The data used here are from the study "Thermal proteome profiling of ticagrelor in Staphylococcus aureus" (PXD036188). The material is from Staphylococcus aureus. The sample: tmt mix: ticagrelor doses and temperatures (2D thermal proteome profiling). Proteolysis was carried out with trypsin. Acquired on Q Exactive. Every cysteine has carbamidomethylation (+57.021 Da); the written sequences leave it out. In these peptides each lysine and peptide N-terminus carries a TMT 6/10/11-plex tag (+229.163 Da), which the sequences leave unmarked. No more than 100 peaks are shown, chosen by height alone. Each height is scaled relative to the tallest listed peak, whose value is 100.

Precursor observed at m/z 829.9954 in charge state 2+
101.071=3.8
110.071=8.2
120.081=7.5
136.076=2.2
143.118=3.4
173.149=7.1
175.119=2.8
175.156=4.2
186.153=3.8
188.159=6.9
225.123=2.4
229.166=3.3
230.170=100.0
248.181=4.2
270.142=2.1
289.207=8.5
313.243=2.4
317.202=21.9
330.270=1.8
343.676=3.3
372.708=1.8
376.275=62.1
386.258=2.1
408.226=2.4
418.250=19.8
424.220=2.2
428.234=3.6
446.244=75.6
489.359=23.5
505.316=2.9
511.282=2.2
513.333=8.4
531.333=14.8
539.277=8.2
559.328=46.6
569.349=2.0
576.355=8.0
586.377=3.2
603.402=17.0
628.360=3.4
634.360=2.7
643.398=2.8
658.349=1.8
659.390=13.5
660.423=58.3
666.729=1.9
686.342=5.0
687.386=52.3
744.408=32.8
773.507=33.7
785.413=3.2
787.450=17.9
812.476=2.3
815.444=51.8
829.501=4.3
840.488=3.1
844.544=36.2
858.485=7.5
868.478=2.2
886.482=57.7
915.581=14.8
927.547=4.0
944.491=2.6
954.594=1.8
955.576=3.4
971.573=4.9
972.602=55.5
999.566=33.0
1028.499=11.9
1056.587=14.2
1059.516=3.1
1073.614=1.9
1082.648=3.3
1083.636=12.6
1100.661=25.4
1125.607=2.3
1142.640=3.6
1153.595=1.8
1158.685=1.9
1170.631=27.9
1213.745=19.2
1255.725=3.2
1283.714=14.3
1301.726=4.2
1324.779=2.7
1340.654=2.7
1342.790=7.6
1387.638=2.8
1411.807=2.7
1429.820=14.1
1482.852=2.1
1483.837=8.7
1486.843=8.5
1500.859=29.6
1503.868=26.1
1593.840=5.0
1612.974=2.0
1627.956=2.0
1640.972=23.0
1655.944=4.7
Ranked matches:
- SELQGAALGNLK, high
Intensity explained: 77%
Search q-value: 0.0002
Labelled peaks: y1 +K (376.275); y2 +L (489.359); y3 +N (603.402); y4 +G (660.423); y5 +L (773.507); y6 +A (844.544); y7 +A (915.581); y8 +G (972.602); y9 +Q (1100.661); y10 +L (1213.745); y11 +E (1342.790); b1 +S (317.202); b2 +E (446.244); b3 +L (559.328); b4 +Q (687.386); b5 +G (744.408); b6 +A (815.444); b7 +A (886.482); b8 +L (999.566); b9 +G (1056.587); b10 +N (1170.631); b11 +L (1283.714); y3-NH3 (586.377); y4-NH3 (643.398); y8-NH3 (955.576); y9-NH3 (1083.636); y11-H2O (1324.779); b2-H2O (428.234); b7-H2O (868.478); b10-NH3 (1153.595); a1 (289.207); a2 (418.250); a3 (531.333); a4 (659.390); a6 (787.450); a7 (858.485); a8 (971.573); a10 (1142.640); a11 (1255.725); immonium Q (101.071); whole tag (230.170)